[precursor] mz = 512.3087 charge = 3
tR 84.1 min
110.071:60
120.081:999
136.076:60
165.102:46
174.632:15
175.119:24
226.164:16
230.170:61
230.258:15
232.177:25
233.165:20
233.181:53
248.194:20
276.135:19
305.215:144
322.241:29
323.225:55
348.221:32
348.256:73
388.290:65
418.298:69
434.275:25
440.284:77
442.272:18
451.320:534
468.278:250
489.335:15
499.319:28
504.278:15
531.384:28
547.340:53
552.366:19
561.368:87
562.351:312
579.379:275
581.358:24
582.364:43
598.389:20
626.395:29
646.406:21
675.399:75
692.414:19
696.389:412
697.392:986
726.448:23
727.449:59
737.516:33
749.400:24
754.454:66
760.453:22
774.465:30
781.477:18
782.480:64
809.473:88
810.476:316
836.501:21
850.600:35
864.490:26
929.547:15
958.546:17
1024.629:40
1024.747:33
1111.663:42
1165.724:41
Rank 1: (+304.21)-YLDLFQK(+304.21) (confidence 98%)
PTMs: a TMTpro tag on the N-terminus and a TMTpro tag on K7
Molecular formula: C61[13C]14H117N11[15N]4O18
Monoisotopic mass: 1533.9052 Da
Precursor mass error: -0.6 ppm
Cleavages seen: 6 of 6
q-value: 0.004
Protein: Exostosin-like 2 (Extl2, F7F8T0)
Position in protein: 223-229
Organism: Rattus norvegicus
Peaks accounted for: [(120.081, "immonium F"), (451.320, "y1"), (696.389, "b3"), (562.351, "y2-NH3"), (579.379, "y2"), (468.278, "b1"), (305.215, "cleaved tag"), (809.473, "b4"), (561.368, "y2-H2O"), (440.284, "a1"), (136.076, "immonium Y"), (581.358, "b2"), (726.448, "y3"), (276.135, "int(FQ)"), (781.477, "a4"), (226.164, "y1++")]

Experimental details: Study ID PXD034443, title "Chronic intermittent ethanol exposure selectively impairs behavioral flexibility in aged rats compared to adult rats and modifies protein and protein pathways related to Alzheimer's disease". Sample organism: Rattus norvegicus. Recorded for this sample: material: hippocampus; time: aged (70 weeks old at start); tmt mix: ethanol gavage and water gavage rats; fraction: 5. Protease used: trypsin. Acquired on Q Exactive HF.